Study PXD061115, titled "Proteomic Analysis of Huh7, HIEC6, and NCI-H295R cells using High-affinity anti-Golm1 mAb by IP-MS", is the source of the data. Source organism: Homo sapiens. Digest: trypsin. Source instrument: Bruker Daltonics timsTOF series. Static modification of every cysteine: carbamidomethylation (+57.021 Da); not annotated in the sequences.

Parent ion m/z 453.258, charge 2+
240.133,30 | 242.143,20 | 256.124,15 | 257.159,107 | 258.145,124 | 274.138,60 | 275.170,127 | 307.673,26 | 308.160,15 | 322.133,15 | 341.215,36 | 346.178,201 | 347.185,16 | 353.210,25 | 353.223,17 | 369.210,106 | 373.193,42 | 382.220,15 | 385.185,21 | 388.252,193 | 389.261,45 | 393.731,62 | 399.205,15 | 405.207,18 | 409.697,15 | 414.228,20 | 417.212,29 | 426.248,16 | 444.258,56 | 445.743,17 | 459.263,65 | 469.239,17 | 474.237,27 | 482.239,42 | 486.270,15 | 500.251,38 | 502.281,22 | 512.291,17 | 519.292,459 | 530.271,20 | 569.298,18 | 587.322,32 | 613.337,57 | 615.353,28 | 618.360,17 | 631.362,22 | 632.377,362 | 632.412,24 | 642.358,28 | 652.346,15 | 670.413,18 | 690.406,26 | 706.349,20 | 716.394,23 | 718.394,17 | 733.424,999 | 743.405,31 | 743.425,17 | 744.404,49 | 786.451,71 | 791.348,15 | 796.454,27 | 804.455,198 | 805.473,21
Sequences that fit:
- TATIMIQK | 99%
Formula: C39H72N10O12S
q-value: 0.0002
Precursor neutral mass: 904.501 Da
Assignments: y2-H2O 257.159, y2-NH3 258.145, b3 274.138, y2 275.170, int(TIM) 346.178, b4-H2O 369.210, y3 388.252, y7-H2O++ 393.731, int(ATIM) 417.212, int(TIMI) 459.263, int(IMIQ) 486.270, b5-H2O 500.251, y4 519.292, b6-H2O 613.337, y5-NH3 615.353, y5 632.377, y6-NH3 716.394, y6 733.424, y7-H2O 786.451, y7 804.455